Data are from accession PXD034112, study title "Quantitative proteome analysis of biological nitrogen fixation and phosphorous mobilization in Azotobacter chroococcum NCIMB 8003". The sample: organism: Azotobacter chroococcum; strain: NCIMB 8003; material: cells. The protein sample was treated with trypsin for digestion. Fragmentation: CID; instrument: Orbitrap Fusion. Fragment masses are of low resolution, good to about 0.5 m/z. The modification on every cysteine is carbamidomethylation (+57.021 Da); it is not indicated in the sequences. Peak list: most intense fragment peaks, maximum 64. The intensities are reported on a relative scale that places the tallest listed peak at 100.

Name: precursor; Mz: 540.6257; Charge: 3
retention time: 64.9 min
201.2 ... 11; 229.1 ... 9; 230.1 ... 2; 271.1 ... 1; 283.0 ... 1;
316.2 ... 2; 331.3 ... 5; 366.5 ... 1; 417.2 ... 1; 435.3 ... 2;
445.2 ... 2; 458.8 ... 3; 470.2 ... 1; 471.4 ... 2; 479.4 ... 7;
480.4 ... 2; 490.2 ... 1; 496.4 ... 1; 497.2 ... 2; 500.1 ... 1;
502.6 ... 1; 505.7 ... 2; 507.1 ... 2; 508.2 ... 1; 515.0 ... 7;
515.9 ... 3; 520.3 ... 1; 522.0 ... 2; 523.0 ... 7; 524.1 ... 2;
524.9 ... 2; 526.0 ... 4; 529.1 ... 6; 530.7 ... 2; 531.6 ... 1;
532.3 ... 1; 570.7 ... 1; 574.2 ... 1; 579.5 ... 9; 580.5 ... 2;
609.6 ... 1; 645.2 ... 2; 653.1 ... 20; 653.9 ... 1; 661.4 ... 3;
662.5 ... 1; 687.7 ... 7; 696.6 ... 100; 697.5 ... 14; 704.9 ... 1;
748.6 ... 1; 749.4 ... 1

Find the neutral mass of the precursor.
The calculation (m/z − 1.00728) × 3 returns 1618.855 Da.

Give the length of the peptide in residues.
Its length is 14 residues.

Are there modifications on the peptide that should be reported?
Modifications to report: none.

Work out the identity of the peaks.
201.2 is a2, 229.1 is b2, 331.3 is y5++, 479.4 is y8++, 515.0 is y9++, 529.1 is b10++, 579.5 is y10++, 645.2 is b6-H2O, 653.1 is y11++, 661.4 is y5, 662.5 is y5 13C, 696.6 is y12++

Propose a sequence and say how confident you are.
1. DLSFEAPKAPEIFR [very high, 99%]

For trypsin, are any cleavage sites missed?
Missed cleavage count: 1; located after K8.

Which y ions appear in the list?
y5, y8, y9, y10, y11 and y12.